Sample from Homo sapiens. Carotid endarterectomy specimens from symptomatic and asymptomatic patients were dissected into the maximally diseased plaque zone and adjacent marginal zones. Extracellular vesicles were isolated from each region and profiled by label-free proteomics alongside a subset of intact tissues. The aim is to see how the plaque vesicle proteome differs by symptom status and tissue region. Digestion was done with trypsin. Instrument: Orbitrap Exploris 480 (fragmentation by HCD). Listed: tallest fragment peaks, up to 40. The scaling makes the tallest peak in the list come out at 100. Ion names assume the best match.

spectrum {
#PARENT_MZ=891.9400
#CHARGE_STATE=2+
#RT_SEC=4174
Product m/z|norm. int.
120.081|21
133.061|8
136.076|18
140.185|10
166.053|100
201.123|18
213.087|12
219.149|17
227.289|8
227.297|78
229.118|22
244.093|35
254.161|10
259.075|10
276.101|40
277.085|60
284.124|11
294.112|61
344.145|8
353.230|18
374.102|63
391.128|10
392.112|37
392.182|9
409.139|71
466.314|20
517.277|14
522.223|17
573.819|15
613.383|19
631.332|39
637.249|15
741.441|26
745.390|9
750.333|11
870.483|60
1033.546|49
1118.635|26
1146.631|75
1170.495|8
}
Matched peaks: 166.05 (y1+) | 294.11 (y2+) | 409.14 (y3+) | 522.22 (y4+) | 637.25 (y5+) | 750.33 (y6+) | 1170.50 (y9+) | 254.16 (b2+) | 353.23 (b3+) | 466.31 (b4+) | 613.38 (b5+) | 741.44 (b6+) | 870.48 (b7+) | 1033.55 (b8+) | 517.28 (b8++) | 1146.63 (b9+) | 573.82 (b9++) | 631.33 (b10++) | 745.39 (b12++) | 276.10 (y2-H2O+) | 277.09 (y2-NH3+) | 391.13 (y3-H2O+) | 392.11 (y3-NH3+) | 1118.64 (a9+) | 201.12 (int(LD-CO)) | 229.12 (int(LD)) | 244.09 (int(DQ)) | 344.15 (int(DID)) | 392.18 (int(YLD)) | 120.08 (immonium F) | 136.08 (immonium Y)
Best match: RPVLFQEYLDIDQM(ox), 0.99
Mods: oxidation on M14 | Theoretical neutral mass: 1781.8658 Da | Matched intensity: 81% | Backbone bonds with an ion: 12 of 13 | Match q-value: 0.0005 | Species: Homo sapiens | Precursor neutral mass: 1781.865 Da